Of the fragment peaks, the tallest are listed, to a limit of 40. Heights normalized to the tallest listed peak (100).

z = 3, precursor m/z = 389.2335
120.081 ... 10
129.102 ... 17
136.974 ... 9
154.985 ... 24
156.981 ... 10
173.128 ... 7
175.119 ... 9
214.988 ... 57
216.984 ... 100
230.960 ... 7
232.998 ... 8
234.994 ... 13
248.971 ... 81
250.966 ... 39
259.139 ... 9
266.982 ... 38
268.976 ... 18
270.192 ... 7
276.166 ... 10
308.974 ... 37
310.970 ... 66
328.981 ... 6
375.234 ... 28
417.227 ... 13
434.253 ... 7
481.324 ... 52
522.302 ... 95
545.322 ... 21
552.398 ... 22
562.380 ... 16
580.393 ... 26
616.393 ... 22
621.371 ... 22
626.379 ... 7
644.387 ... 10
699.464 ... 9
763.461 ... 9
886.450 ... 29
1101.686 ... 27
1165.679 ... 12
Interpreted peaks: {"imm(F)": 120.08, "y1": 175.12, "y2-17": 259.14, "b2": 270.19, "y2": 276.17, "y3": 375.23, "b3": 417.23, "b4-64": 481.32, "y4": 522.30, "b4": 545.32, "b5-64": 580.39, "a5": 616.39, "y5": 621.37, "b5-18": 626.38, "b5": 644.39, "parent": 1165.68}
Hits:
- RLM[+15.9949]KVFVTR: secure, 99%
Theoretical neutral mass: 1164.6801 Da | Mass error: -1.3 ppm | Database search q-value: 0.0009 | Taxon: Homo sapiens | Precursor neutral mass: 1164.679 Da | Residues whose order the peaks leave open: R1-L2

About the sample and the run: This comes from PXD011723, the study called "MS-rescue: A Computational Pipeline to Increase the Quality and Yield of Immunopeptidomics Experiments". Sample organism: Homo sapiens. Sample details: strain: Jurkat; material: cells; health: T-cell acute lymphoblastic leukemia; treatment: lysis with Triton X-100; dose: 0.113% (w/v); detergent concentration: high relative to critical micelle concentration; extract: HLA class I immunoprecipitation (W6/32); fraction: pooled even fractions. There was no protease digestion in this experiment. The instrument in this experiment was Orbitrap Fusion Lumos.